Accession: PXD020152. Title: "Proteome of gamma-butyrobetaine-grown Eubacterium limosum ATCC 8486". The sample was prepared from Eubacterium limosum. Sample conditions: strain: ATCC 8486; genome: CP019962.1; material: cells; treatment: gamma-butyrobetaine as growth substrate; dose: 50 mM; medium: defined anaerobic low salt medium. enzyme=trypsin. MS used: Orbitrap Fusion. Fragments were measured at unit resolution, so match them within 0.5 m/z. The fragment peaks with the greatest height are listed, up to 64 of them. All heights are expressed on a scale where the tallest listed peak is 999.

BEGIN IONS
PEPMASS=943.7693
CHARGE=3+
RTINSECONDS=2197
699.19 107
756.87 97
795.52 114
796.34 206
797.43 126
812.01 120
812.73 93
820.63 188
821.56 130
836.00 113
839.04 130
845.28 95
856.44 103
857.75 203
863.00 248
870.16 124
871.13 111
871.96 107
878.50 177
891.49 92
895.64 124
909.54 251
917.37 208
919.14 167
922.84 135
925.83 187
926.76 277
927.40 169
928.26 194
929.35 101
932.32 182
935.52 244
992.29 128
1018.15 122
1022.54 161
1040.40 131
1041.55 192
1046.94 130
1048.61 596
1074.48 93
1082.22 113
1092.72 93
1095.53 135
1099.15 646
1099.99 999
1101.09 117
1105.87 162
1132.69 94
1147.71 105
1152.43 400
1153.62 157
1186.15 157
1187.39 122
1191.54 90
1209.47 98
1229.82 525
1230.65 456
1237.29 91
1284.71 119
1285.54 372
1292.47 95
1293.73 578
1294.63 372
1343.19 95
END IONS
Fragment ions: {"699.19": "y12++", "796.34": "y7", "797.43": "y7 13C", "820.63": "y14++", "839.04": "b14++", "870.16": "y15++", "895.64": "b15++", "927.40": "y8", "935.52": "y16++", "992.29": "y17++", "1040.40": "y9", "1048.61": "y18++", "1082.22": "b18++", "1147.71": "b19++", "1186.15": "y20++", "1229.82": "y21++", "1293.73": "y22++"}
Possible sequences:
1. NEQSC[Carbamidomethyl]DIIMVQDKDLLMEMNAGFK - high
Mods: carbamidomethylation on C5; Chemical formula: C118H193N31O41S4; Theoretical neutral mass: 2828.2853 Da; Precursor mass error: +0.3 ppm; Bonds covered: 15 of 23; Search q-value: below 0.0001; Observed mass: 2828.286 Da